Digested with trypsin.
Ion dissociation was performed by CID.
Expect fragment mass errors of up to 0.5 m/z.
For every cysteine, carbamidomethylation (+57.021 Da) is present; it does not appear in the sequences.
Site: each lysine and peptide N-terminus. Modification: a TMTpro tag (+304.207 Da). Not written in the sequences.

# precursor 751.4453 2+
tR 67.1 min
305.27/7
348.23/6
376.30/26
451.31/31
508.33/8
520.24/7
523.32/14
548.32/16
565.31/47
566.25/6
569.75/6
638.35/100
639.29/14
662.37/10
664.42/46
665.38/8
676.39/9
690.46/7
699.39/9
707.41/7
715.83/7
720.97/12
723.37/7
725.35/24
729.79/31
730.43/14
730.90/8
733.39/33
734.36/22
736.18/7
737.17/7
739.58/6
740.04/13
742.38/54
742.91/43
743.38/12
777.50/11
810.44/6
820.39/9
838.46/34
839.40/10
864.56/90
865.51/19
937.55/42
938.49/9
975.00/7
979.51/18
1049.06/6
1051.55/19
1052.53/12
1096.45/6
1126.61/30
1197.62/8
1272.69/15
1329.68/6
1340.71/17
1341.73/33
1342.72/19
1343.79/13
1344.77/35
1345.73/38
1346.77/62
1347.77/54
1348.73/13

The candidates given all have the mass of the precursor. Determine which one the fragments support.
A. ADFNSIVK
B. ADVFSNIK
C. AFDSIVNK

C
Count of matched b and y ions: 7 for A, 6 for B and 14 for C.

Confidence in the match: 0.99
Explained peaks:
| m/z | ion |
|---|---|
| 348.23 | a1 |
| 376.30 | b1 |
| 451.31 | y1 |
| 523.32 | b2 |
| 548.32 | y2-17 |
| 565.31 | y2 |
| 566.25 | y2 13C |
| 638.35 | b3 |
| 639.29 | b3 13C |
| 664.42 | y3 |
| 665.38 | y3 13C |
| 707.41 | b4-18 |
| 725.35 | b4 |
| 742.38 | precursor-18(2+) |
| 777.50 | y4 |
| 810.44 | a5 |
| 820.39 | b5-18 |
| 838.46 | b5 |
| 839.40 | b5 13C |
| 864.56 | y5 |
| 865.51 | y5 13C |
| 937.55 | b6 |
| 938.49 | b6 13C |
| 979.51 | y6 |
| 1051.55 | b7 |
| 1052.53 | b7 13C |
| 1126.61 | y7 |